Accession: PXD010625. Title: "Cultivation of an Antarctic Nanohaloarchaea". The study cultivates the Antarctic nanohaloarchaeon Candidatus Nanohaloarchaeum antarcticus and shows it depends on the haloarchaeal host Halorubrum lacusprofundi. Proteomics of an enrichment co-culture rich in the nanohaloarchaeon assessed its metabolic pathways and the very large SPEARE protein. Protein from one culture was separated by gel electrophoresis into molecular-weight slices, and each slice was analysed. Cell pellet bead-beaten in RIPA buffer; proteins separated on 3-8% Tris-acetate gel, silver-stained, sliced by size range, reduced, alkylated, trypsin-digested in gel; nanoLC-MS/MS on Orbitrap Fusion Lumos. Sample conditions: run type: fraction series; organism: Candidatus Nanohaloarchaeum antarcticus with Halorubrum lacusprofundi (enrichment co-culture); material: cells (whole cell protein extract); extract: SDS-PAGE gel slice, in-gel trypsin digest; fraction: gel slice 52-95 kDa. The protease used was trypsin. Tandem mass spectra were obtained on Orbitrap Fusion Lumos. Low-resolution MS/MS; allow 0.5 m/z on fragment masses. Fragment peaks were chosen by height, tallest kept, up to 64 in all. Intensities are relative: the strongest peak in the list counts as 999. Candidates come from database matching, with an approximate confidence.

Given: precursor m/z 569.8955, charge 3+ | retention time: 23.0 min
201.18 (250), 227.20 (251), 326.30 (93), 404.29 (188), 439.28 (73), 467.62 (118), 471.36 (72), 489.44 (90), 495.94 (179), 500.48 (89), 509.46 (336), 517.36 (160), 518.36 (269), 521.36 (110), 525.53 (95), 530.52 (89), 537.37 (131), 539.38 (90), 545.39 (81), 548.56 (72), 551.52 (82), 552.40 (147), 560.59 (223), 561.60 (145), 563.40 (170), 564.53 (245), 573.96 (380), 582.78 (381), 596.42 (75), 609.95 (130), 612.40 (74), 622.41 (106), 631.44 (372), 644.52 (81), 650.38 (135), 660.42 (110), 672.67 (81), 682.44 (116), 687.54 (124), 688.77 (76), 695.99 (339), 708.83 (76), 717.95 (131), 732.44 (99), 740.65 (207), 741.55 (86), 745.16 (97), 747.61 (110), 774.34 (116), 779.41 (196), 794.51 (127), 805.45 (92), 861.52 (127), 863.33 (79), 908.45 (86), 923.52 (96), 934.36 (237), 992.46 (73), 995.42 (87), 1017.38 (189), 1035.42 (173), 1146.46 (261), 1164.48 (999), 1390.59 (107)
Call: GDHEHGDDATEPEVEA (firm, 99%)
Modified residues: none | Calculated mass: 1706.6656 Da | Precursor mass error: -0.5 ppm | Share of listed intensity explained: 47% | Bonds covered: 7 of 15 | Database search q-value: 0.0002 | Observed mass: 1706.665 Da | Order taken from the database: G1-E4, H5-D8, V14-A16
Peak identities:
201.18: y2-H2O
439.28: b4
467.62: b9^2
509.46: b10-H2O^2
518.36: b10^2
573.96: b11-H2O^2
582.78: b11^2
622.41: b12-H2O^2
631.44: b12^2
695.99: b13^2
774.34: y7
863.33: b8
934.36: b9
1017.38: b10-H2O
1035.42: b10
1146.46: b11-H2O
1164.48: b11
1390.59: b13